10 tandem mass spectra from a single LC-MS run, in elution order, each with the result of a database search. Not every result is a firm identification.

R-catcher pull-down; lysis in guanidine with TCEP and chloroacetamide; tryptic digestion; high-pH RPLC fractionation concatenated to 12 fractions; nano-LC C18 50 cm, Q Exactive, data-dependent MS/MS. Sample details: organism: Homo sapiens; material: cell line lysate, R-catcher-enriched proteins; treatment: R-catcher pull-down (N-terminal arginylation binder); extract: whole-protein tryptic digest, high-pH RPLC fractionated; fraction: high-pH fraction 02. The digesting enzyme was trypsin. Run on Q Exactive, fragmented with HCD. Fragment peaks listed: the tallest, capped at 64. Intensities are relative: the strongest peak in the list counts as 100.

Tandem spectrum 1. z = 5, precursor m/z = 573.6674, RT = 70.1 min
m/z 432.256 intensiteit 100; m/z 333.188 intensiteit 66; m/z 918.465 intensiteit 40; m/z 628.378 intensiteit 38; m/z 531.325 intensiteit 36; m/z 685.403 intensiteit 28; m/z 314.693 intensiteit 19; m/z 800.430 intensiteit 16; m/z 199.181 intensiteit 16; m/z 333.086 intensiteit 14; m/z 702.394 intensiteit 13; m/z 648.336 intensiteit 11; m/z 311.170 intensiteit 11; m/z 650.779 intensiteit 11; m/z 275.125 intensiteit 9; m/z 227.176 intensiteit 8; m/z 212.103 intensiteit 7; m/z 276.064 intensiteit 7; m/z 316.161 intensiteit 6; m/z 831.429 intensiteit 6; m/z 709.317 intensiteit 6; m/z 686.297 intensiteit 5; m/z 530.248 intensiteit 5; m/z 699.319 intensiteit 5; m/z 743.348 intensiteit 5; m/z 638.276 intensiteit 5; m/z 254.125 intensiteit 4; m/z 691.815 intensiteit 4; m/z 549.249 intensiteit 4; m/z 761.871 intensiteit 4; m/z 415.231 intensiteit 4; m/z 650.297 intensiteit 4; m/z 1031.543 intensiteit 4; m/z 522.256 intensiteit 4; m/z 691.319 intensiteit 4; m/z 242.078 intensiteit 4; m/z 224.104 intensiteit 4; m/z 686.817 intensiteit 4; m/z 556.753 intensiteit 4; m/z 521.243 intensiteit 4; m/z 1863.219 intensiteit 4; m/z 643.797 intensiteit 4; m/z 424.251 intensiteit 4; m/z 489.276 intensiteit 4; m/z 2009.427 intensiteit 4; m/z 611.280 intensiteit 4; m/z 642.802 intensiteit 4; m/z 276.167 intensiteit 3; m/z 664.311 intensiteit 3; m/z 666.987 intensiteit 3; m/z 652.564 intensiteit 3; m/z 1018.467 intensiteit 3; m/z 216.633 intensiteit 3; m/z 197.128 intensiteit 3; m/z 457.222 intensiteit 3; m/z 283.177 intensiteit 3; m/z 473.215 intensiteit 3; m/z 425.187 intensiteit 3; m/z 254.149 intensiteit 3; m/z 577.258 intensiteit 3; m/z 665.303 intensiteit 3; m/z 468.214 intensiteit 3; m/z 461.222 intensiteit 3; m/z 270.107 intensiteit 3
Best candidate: AQEAPRNM[+15.9949]VHPNVIC[+57.0215]DGC[+57.0215]NGPVVGTR - weak, 60%
Fragment assignments: 432.26 y_4 | 333.19 y_3 | 628.38 y_6 | 531.33 y_5 | 685.40 y_7 | 314.69 y_6(2+) | 333.09 int C[+57.0215]DG | 311.17 int PNV | 212.10 int PN | 276.06 int C[+57.0215]D | 316.16 y_3-17 | 743.35 y_14-18(2+) | 415.23 y_4-17 | 276.17 y_2 | 216.63 y_4(2+) | 197.13 int PV | 254.15 int GPV

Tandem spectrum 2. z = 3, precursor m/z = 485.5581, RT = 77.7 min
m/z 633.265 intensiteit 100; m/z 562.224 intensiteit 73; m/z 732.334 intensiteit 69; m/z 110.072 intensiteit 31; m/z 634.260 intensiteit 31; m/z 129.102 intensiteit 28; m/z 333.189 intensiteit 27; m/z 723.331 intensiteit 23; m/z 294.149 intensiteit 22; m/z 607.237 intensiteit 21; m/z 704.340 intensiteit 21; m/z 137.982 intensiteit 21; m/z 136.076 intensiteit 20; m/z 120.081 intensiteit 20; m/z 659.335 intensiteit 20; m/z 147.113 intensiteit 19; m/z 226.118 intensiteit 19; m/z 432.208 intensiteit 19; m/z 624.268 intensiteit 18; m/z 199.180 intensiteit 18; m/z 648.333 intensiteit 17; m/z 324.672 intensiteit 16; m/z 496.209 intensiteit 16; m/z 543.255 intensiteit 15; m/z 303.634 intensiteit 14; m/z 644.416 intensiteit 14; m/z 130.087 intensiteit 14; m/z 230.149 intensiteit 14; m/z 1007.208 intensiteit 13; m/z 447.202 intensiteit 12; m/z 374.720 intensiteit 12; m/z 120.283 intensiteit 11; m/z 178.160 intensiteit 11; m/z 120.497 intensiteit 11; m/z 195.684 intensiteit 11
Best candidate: [+27.9949]-RFDDAVVQSDM[+15.9949]K - strong, 85%
Backbone bonds with an ion: 8 of 11
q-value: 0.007
Fragment assignments: 633.27 b_5 | 562.22 b_4 | 732.33 b_6 | 129.10 y_1-18 | 723.33 y_6 | 294.15 y_2 | 607.24 y_5-17 | 704.34 a_6 | 120.08 imm. F | 659.34 y_6-64 | 147.11 y_1 | 432.21 y_4-64 | 624.27 y_5 | 496.21 y_4 | 303.63 y_5-18(2+) | 130.09 y_1-17 | 230.15 y_2-64 | 447.20 b_3

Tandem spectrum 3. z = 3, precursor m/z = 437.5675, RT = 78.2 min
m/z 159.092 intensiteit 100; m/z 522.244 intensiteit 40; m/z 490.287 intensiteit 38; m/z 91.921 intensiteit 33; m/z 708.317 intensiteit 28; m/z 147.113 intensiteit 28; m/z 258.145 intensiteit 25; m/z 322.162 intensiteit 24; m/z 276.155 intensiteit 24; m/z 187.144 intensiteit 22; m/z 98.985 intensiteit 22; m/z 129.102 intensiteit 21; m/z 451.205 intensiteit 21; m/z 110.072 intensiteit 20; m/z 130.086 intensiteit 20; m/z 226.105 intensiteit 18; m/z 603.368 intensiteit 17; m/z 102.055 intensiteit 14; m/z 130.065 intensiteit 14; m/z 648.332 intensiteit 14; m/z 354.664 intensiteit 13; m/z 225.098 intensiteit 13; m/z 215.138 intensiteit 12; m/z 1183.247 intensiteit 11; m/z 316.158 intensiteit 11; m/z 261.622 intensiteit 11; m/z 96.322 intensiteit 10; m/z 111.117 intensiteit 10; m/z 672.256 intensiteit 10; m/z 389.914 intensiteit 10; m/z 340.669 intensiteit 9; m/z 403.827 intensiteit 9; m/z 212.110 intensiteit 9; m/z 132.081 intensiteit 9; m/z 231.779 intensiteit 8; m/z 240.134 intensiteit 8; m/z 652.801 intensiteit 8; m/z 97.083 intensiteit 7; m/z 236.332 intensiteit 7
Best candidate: [+27.9949]-RHEAWITLEK - strong, 90%
Backbone bonds with an ion: 7 of 9
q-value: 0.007
Fragment assignments: 159.09 imm. W | 522.24 b_4 | 490.29 y_4 | 708.32 b_5 | 147.11 y_1 | 258.15 y_2-18 | 322.16 b_2 | 276.16 y_2 | 187.14 int IT-28 | 129.10 y_1-18 | 451.21 b_3 | 110.07 imm. H | 130.09 y_1-17 | 226.11 b_3(2+) | 603.37 y_5 | 102.06 imm. E | 354.66 b_5(2+) | 215.14 int IT | 261.62 b_4(2+)

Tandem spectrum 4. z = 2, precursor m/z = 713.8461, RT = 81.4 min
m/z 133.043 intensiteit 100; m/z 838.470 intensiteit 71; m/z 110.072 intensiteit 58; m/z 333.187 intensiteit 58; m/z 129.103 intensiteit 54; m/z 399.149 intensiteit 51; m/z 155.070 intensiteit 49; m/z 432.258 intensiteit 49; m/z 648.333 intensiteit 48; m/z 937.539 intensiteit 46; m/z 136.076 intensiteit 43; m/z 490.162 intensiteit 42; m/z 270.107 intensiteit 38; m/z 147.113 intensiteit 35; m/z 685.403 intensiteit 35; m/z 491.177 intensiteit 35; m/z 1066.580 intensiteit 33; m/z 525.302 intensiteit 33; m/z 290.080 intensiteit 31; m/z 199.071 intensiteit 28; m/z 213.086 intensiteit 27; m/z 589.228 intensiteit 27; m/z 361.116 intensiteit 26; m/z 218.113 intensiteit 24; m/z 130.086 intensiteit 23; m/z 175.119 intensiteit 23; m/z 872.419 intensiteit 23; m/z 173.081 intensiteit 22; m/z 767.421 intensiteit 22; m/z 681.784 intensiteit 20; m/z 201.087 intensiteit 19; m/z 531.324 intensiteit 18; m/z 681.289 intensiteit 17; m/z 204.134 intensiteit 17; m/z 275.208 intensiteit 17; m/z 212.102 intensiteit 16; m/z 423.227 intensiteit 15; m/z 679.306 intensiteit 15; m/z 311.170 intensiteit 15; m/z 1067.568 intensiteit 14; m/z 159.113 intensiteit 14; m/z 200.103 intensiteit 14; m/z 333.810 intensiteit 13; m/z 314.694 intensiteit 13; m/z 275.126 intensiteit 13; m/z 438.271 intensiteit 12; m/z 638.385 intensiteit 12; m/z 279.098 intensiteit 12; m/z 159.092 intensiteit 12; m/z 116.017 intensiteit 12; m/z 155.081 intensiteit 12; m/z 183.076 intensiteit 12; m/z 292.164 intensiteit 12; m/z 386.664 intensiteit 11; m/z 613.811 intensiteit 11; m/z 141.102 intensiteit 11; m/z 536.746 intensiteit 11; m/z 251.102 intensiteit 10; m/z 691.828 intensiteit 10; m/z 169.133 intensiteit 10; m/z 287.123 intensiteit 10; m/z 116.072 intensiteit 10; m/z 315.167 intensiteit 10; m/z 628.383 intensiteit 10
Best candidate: [+27.9949]-TAC[+57.0215]EVAEISYKK - strong, 90%
Backbone bonds with an ion: 10 of 11
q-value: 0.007
Fragment assignments: 133.04 imm. C(cam) | 838.47 y_7 | 129.10 y_1-18 | 937.54 y_8 | 136.08 imm. Y | 490.16 b_4 | 147.11 y_1 | 1066.58 y_9 | 525.30 y_4 | 589.23 b_5 | 361.12 b_3 | 130.09 y_1-17 | 767.42 y_6 | 201.09 b_2 | 275.21 y_2 | 438.27 y_3 | 638.39 y_5 | 183.08 b_2-18 | 613.81 y_10(2+)

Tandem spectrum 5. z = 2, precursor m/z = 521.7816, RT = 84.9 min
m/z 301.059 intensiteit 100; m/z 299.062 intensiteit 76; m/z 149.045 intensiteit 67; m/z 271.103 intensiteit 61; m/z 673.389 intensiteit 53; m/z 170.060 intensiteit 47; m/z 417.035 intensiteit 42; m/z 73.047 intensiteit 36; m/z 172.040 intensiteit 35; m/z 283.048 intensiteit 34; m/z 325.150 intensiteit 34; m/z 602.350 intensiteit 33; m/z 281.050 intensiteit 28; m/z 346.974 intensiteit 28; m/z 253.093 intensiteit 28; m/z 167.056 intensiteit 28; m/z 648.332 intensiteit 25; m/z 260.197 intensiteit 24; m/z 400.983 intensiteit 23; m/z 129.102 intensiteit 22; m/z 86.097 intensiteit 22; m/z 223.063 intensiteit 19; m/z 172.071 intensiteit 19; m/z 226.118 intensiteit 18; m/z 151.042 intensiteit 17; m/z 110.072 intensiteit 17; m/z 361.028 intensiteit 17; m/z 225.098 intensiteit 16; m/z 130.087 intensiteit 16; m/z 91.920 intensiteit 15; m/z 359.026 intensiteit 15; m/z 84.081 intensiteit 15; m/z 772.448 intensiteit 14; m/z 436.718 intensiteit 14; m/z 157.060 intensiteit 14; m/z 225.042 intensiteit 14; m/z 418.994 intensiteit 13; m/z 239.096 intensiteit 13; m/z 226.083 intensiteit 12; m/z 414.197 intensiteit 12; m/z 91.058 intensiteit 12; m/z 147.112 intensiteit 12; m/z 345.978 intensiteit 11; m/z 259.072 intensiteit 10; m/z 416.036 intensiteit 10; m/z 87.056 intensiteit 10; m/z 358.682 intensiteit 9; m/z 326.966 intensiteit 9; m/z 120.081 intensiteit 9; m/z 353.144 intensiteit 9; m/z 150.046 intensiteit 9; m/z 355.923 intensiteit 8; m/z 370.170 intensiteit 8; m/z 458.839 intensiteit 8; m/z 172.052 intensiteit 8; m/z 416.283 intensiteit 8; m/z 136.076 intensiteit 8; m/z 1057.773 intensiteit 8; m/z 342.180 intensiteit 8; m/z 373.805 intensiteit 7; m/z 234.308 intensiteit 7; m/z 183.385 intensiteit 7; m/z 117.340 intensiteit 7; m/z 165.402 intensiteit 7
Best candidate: [+27.9949]-AGNVAADGVIK - moderate, 70%
Fragment assignments: 271.10 b_3 | 673.39 y_7 | 602.35 y_6 | 253.09 b_3-18 | 260.20 y_2 | 129.10 y_1-18 | 86.10 imm. L/I | 130.09 y_1-17 | 84.08 imm. K-17 | 772.45 y_8 | 157.06 b_2 | 147.11 y_1 | 87.06 imm. N | 353.14 b_4-17 | 370.17 b_4 | 416.28 y_4

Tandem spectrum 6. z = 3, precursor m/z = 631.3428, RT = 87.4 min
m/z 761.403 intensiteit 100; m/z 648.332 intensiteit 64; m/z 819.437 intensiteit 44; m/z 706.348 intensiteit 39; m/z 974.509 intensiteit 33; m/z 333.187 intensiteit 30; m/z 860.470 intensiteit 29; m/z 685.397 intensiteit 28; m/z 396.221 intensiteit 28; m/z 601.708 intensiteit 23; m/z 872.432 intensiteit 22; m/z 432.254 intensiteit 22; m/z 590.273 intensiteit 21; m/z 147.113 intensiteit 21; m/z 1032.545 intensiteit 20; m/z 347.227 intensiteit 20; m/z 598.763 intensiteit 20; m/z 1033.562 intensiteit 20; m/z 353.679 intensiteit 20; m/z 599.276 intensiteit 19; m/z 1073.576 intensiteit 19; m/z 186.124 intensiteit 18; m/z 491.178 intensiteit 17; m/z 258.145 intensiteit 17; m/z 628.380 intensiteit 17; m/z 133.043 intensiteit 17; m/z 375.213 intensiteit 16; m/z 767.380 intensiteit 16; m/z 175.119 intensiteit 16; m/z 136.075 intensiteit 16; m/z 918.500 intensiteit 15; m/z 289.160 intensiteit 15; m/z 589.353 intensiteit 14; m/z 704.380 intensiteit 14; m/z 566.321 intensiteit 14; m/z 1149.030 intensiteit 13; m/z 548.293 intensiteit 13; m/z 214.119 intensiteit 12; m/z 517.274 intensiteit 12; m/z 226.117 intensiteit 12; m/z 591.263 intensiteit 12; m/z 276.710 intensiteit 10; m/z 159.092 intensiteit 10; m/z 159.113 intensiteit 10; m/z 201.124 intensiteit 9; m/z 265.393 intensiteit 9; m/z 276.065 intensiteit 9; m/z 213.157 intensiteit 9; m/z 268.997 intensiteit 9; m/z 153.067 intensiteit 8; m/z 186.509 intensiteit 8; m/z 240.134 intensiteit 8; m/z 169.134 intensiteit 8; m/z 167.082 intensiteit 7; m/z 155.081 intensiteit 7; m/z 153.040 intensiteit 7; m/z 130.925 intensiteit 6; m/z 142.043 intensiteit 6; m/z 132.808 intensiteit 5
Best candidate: [+27.9949]-VKHPSEIVNVGDEITVK - moderate, 80%
Fragment assignments: 761.40 y_7 | 819.44 b_7 | 706.35 b_6 | 974.51 y_9 | 860.47 y_8 | 147.11 y_1 | 1032.55 b_9 | 347.23 y_3 | 353.68 b_6(2+) | 1073.58 y_10 | 375.21 b_3-18 | 918.50 b_8 | 289.16 b_5(2+) | 589.35 y_5 | 704.38 y_6

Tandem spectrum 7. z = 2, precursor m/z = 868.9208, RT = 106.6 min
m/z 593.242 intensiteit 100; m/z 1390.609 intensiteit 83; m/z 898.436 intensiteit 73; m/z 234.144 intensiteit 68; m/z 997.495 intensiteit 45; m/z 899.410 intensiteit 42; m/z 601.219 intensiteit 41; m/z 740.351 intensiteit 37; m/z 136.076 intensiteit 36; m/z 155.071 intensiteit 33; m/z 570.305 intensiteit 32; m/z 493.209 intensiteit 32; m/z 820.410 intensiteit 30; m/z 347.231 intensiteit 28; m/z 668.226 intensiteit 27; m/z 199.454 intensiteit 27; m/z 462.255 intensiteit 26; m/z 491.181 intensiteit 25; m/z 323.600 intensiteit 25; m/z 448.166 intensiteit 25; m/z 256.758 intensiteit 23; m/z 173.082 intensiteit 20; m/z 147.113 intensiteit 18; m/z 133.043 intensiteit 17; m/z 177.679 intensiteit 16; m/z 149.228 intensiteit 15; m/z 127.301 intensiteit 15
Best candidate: [+27.9949]-DRGEDALIVYDDLSK - moderate, 80%
Fragment assignments: 1390.61 b_12 | 234.14 y_2 | 997.50 b_9 | 601.22 b_5 | 740.35 y_6 | 136.08 imm. Y | 347.23 y_3 | 462.26 y_4 | 147.11 y_1

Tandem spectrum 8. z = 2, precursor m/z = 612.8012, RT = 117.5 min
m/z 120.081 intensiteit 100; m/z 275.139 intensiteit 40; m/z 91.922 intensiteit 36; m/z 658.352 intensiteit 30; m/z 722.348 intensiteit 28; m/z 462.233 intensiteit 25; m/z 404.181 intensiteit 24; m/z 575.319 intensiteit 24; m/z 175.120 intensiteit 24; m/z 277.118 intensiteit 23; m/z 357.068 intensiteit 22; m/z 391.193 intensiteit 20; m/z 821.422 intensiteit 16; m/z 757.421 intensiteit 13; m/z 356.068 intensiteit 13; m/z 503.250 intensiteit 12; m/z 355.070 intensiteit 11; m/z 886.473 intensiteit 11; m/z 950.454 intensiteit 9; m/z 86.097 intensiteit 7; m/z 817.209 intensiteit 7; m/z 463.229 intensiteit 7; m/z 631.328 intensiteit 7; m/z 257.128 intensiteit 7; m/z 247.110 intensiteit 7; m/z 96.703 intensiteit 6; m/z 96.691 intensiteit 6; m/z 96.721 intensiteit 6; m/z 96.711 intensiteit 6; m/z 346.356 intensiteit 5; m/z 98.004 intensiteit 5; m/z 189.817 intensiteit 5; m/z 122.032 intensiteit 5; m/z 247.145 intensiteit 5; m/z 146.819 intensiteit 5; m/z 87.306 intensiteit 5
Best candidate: [+27.9949]-VFEVM[+15.9949]LATDR - strong, 85%
Backbone bonds with an ion: 7 of 9
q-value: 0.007
Fragment assignments: 120.08 imm. F | 275.14 b_2 | 658.35 y_6-64 | 722.35 y_6 | 462.23 y_4 | 404.18 b_3 | 575.32 y_5 | 175.12 y_1 | 277.12 int FE | 391.19 y_3 | 821.42 y_7 | 757.42 y_7-64 | 503.25 b_4 | 950.45 y_8 | 86.10 imm. L/I | 257.13 b_2-18 | 247.11 int VM[+15.9949] | 247.15 a_2

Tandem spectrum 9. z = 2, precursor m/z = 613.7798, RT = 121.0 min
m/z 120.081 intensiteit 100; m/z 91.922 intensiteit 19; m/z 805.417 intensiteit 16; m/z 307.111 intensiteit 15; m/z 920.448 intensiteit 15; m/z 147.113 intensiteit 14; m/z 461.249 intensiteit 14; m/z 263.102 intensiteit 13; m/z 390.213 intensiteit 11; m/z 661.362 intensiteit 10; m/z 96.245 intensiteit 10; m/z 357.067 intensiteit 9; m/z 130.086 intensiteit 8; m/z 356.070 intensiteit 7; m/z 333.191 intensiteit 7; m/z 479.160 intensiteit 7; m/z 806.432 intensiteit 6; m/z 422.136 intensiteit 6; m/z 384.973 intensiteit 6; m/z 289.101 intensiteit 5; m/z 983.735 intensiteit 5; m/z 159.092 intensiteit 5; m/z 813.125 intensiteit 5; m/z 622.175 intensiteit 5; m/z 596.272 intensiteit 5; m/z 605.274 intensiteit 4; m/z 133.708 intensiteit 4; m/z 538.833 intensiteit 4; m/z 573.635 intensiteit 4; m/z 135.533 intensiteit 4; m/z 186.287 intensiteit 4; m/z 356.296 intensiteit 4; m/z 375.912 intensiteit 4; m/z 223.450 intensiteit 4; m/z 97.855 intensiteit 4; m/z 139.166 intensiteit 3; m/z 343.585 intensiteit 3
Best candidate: [+27.9949]-MFDGSSIAGWK - moderate, 80%
Fragment assignments: 120.08 imm. F | 805.42 y_8 | 307.11 b_2 | 920.45 y_9 | 147.11 y_1 | 461.25 y_4 | 263.10 int FD | 390.21 y_3 | 661.36 y_6 | 130.09 y_1-17 | 333.19 y_2 | 479.16 b_4 | 422.14 b_3 | 289.10 b_2-18 | 159.09 imm. W

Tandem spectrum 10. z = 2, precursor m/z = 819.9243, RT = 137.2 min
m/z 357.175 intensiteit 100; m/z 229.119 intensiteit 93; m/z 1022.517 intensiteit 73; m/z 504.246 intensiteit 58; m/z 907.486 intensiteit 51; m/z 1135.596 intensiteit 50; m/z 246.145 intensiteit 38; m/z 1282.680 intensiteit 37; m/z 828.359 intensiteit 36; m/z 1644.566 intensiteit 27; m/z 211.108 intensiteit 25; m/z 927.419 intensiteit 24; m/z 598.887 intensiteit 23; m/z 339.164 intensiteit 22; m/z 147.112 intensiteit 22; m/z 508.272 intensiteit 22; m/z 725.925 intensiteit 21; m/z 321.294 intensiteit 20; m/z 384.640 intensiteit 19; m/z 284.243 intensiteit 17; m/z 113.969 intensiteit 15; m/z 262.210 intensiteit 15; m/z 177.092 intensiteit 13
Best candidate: [+27.9949]-SLQFLDGTQLDFVK - strong, 85%
Backbone bonds with an ion: 7 of 13
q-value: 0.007
Fragment assignments: 357.18 b_3 | 229.12 b_2 | 1022.52 y_9 | 504.25 b_4 | 907.49 y_8 | 1135.60 y_10 | 1282.68 y_11 | 211.11 b_2-18 | 339.16 b_3-18 | 147.11 y_1 | 508.27 y_4